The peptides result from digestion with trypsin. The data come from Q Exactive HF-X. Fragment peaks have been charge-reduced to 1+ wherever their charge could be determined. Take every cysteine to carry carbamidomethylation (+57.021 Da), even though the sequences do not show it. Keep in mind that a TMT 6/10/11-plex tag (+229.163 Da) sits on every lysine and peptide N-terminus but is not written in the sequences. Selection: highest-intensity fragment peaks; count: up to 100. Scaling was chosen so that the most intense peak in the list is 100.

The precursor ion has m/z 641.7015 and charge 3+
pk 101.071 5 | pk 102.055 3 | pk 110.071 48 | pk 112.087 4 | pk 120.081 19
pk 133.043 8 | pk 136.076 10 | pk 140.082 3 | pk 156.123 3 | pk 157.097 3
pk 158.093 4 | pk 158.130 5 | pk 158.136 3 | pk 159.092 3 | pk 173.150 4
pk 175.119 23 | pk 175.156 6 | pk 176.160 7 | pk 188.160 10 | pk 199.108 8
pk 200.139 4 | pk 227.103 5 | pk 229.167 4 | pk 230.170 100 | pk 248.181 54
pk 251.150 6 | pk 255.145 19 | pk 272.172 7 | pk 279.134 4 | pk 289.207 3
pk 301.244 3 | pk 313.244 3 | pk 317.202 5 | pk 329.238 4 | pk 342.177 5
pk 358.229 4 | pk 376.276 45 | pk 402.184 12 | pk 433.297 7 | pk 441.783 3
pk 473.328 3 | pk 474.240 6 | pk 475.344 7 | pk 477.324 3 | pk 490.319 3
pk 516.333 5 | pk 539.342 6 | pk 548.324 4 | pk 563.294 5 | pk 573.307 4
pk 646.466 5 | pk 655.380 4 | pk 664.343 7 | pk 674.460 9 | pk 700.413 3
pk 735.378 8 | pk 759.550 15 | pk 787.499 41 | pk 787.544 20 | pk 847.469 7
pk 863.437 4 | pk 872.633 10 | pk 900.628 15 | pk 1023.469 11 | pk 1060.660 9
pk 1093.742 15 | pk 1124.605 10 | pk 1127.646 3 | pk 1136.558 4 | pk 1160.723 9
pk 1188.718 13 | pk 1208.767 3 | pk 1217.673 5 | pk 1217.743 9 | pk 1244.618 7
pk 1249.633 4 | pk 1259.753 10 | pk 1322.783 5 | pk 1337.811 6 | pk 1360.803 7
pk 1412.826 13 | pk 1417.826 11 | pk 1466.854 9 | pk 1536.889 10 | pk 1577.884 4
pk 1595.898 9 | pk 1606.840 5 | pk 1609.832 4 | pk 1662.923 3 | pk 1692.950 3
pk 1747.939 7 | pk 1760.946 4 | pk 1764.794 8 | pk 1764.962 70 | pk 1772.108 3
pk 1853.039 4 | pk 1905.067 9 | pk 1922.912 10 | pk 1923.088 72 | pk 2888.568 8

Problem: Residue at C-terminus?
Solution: R, arginine.

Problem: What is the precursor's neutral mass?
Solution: The expression (m/z − 1.00728) × 3 evaluates to 1922.083 Da.

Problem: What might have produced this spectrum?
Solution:
#1 SKLICQATGFSPR (confidence 99%)

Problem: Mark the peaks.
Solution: Q immonium (101.07), R-NH3 immonium (112.09), F immonium (120.08), C(cam) immonium (133.04), y1-NH3 (158.09), y1 (175.12), tag ion (230.17), y2-NH3 (255.15), y2 (272.17), a1 (289.21), b1 (317.20), y3-NH3 (342.18), y5 (563.29), a2 (646.47), y6 (664.34), b2 (674.46), b9-H2O 2+ (700.41), y7 (735.38), a3 (759.55), b3 (787.54), y8 (863.44), a4 (872.63), b4 (900.63), y9 (1023.47), b5 (1060.66), y10 (1136.56), a6 (1160.72), b6 (1188.72), y11 (1249.63), b7 (1259.75), b8 (1360.80), b9 (1417.83), prec (1923.09)

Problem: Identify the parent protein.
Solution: Immunoglobulin heavy constant mu (IGHM, P01871), residues 130 to 142 (other genes whose proteins hold it: 1).

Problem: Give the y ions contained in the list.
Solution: y1, y2, y5, y6, y7, y8, y9, y10 and y11.